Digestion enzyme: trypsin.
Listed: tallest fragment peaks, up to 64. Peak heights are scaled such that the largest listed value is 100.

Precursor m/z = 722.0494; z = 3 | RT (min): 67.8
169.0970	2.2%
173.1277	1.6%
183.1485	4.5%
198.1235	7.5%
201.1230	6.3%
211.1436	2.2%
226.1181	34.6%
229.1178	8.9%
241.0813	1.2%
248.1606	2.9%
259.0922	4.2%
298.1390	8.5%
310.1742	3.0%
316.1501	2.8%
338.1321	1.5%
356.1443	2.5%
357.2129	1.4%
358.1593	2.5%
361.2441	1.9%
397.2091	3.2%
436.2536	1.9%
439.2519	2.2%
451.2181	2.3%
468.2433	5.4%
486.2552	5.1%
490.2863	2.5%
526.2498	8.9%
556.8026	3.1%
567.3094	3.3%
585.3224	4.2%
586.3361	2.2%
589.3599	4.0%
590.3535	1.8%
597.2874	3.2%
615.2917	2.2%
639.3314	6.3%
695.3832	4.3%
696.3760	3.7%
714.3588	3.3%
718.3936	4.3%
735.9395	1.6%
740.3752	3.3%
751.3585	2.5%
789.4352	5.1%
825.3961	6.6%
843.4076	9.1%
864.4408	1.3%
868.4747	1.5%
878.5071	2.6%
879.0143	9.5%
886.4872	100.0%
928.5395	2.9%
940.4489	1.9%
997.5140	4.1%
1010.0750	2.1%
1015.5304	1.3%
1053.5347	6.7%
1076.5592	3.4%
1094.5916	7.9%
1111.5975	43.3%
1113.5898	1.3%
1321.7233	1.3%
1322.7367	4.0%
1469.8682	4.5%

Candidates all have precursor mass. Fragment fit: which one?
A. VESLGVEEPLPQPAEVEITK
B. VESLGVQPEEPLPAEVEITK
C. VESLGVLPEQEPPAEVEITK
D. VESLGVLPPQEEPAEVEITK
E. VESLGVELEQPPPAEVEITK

Best fit: A
b and y ions matched: 16 for A, 12 for B, 13 for C, 13 for D and 13 for E.

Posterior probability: 99%
Fragment ions: y2 = 248.1606; y3 = 361.2441; y4 = 490.2863; y5 = 589.3599; y6 = 718.3936; y7 = 789.4352; y8 = 886.4872; y10 = 1111.5975; y12 = 1321.7233; b2 = 229.1178; b3 = 316.1501; b5 = 486.2552; b6 = 585.3224; b7 = 714.3588; b8 = 843.4076; b10 = 1053.5347; y9-NH3 = 997.5140; b3-H2O = 298.1390; b5-H2O = 468.2433; b6-H2O = 567.3094; b8-H2O = 825.3961; a2 = 201.1230; internal-PA = 169.0970; internal-PL-CO = 183.1485; internal-PQ-CO = 198.1235; internal-PL = 211.1436; internal-PQ = 226.1181; internal-EE-H2O = 241.0813; internal-EE = 259.0922; internal-EEP-H2O = 338.1321; internal-EEP = 356.1443; internal-SLGV = 357.2129; internal-VEE = 358.1593; internal-PAEV = 397.2091; internal-PLPQ = 436.2536; internal-PAEVE = 526.2498; internal-PAEVEI = 639.3314